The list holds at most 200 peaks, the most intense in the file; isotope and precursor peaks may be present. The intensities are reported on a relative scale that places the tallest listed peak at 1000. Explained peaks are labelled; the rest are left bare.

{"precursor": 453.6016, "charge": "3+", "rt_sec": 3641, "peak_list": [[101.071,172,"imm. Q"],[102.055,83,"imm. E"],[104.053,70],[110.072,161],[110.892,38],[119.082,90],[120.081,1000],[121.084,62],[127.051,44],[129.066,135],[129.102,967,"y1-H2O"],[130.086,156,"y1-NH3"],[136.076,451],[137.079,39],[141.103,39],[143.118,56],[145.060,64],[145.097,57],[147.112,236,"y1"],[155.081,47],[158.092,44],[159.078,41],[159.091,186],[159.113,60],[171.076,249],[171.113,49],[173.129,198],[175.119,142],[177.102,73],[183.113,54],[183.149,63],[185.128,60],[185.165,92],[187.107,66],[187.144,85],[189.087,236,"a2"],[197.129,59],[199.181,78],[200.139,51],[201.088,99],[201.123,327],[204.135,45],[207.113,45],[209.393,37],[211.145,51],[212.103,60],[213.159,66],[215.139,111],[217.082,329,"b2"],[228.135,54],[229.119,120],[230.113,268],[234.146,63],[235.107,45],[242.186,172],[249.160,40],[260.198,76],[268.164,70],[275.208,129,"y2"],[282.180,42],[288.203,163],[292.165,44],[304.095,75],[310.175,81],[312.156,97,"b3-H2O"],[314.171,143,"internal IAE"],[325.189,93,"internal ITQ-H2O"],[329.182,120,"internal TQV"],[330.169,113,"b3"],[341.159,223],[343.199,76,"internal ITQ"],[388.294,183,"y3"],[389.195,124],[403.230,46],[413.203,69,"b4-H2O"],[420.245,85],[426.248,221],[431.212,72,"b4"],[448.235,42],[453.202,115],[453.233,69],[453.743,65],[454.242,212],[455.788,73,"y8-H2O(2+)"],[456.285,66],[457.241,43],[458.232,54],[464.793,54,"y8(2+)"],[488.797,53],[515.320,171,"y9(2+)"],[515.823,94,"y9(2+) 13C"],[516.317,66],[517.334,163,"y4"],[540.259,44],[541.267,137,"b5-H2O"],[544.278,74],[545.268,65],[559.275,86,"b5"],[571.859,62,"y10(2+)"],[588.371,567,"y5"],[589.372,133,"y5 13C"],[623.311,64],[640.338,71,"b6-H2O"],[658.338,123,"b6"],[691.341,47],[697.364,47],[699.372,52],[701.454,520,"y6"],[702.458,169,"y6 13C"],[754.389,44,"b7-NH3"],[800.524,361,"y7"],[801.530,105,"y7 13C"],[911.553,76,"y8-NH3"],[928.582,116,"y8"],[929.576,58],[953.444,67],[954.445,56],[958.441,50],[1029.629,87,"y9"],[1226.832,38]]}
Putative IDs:
* TDITQVIAELKK 99%
Mods: none
Calculated monoisotopic mass: 1357.7817 Da
Precursor mass error: +0.9 ppm
Intensity explained: 44%
Cleavages seen: 10 of 11
Precursor neutral mass: 1357.783 Da
Order not fixed by the main ion series: T1-D2

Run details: Source organism: Maribacter sp. MAR_2009_72. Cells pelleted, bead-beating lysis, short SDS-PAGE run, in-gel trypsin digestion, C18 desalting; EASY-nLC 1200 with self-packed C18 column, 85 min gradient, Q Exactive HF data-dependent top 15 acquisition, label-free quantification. Sample details: strain: MAR_2009_72 (DSM 29384); material: cells; medium: HaHa_100V with 0.3 g/L casamino acids; treatment: galactose; dose: 2 g/L; time: harvest at OD600 0.25. Digestion was done with trypsin. Acquisition details: instrument Q Exactive HF, fragmentation HCD.